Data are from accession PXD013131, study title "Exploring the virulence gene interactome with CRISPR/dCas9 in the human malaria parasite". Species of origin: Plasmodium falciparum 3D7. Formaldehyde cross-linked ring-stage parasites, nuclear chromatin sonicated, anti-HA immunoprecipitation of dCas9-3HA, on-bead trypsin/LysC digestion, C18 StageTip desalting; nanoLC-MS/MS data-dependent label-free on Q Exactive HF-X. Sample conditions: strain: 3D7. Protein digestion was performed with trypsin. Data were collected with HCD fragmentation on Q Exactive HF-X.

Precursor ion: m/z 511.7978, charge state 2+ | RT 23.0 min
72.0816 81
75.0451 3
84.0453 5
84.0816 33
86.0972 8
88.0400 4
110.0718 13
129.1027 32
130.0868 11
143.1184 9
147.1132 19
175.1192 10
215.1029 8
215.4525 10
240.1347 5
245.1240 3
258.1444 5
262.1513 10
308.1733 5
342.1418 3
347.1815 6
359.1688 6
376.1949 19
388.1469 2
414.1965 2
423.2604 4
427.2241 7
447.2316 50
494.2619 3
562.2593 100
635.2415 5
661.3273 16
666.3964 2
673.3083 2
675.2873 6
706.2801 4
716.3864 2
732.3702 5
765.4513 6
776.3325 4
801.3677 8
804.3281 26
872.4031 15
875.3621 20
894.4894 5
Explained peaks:
  147.1132 y1
  423.2604 y3
  765.4513 y6
  894.4894 y7
  258.1444 b2
  129.1027 y1-H2O
  130.0868 y1-NH3
  240.1347 b2-H2O
  72.0816 immonium V
  84.0453 immonium E-H2O
  84.0816 immonium K-NH3
  86.0972 immonium L/I
  88.0400 immonium D
ID: KEVKDYLK
ID confidence: probable, 90%
Modifications: none; Calculated monoisotopic mass: 1021.5808 Da; Error: +0.2 ppm; Bonds covered: 4 of 7; Protein match: Elongation factor 1-alpha (PF3D7_1357000, Q8I0P6); Residues: 170-177; Precursor neutral mass: 1021.581 Da; Residues whose order the peaks leave open: V3-D5, Y6-L7